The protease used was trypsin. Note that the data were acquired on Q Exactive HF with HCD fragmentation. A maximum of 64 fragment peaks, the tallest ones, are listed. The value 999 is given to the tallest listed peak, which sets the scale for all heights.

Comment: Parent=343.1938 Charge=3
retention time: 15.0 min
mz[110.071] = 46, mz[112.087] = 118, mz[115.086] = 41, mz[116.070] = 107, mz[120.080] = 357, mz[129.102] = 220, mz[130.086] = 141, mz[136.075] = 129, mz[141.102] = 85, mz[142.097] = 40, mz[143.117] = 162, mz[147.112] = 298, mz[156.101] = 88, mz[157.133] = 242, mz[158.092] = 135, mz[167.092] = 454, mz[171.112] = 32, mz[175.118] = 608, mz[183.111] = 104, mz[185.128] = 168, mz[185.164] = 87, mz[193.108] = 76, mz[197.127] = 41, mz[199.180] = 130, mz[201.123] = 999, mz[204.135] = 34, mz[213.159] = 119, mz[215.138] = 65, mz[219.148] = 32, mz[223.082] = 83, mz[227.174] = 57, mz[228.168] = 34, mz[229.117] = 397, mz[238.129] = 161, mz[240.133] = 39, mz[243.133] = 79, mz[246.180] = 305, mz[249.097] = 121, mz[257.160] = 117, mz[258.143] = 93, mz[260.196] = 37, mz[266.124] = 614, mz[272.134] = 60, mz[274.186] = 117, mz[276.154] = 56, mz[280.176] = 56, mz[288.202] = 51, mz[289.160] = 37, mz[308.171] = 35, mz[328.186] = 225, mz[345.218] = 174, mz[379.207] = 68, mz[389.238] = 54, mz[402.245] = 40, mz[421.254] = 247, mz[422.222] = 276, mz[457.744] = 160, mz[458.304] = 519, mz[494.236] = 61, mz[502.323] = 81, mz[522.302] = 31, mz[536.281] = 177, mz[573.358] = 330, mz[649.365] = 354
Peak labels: H immonium at 110.071, R-NH3 immonium at 112.087, F immonium at 120.080, a2 at 157.133, y1-NH3 at 158.092, y1 at 175.118, b2 at 185.128, y2-NH3 at 257.160, y2 at 274.186, b3 at 379.207, y3 at 421.254, y6^2 at 422.222, y7^2 at 457.744, int AH(cam)ID at 494.236, y4 at 536.281, y5 at 649.365
Proposed peptides:
1. LAH(cam)IDFVR (0.90)
Chemical formula: C47H74N14O12
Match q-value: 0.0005
Residues whose order the peaks leave open: none